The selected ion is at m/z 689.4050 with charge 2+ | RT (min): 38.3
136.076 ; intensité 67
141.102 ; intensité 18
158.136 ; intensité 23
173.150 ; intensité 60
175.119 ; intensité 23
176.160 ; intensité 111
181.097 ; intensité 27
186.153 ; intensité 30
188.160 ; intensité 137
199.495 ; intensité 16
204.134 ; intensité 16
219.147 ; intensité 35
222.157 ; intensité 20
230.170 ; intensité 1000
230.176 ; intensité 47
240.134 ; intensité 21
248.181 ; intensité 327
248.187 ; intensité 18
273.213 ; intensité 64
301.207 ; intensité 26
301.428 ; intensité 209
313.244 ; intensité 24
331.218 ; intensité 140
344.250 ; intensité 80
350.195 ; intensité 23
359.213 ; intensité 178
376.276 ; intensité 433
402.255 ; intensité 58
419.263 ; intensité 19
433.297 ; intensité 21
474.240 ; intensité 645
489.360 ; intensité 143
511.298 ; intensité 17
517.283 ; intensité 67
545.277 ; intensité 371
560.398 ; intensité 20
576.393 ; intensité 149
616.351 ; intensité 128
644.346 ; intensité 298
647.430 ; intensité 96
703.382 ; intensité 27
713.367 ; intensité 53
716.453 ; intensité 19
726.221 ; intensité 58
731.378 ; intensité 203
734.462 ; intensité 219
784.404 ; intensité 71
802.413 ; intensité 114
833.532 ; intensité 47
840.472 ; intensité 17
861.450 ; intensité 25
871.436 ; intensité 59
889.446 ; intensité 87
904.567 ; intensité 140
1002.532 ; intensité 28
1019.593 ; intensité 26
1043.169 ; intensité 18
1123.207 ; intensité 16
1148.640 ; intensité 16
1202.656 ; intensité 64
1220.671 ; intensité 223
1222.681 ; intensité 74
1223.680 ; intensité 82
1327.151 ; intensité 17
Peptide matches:
- (tmt)-EDAVSASLK(tmt), 0.99
Molecular formula: C54[13C]8H106N12[15N]2O20
Theoretical neutral mass: 1376.7917 Da
Explained intensity: 69%
Cleavages seen: 8 of 8
Taxon: Mus musculus
Observed mass: 1376.795 Da
Residues the ladder does not order: none
Peak identities: 376.28 -> y1+ | 489.36 -> y2+ | 576.39 -> y3+ | 647.43 -> y4+ | 734.46 -> y5+ | 833.53 -> y6+ | 904.57 -> y7+ | 1019.59 -> y8+ | 359.21 -> b1+ | 474.24 -> b2+ | 545.28 -> b3+ | 644.35 -> b4+ | 731.38 -> b5+ | 802.41 -> b6+ | 889.45 -> b7+ | 1002.53 -> b8+ | 716.45 -> y5-H2O+ | 713.37 -> b5-H2O+ | 784.40 -> b6-H2O+ | 871.44 -> b7-H2O+ | 331.22 -> a1+ | 517.28 -> a3+ | 616.35 -> a4+ | 703.38 -> a5+ | 861.45 -> a7+ | 230.17 -> tag ion

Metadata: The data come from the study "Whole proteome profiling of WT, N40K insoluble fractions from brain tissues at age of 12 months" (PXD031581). The sample analysed here came from Mus musculus. Conditions of this sample: run type: fraction series; material: hippocampus; time: 12 months of age; extract: RIPA-insoluble fraction (8 M urea, 2% SDS); tmt mix: wild type and N40K transgenic; fraction: 35. Proteins were proteolysed with trypsin. The instrument was Q Exactive HF, and the fragmentation method was HCD.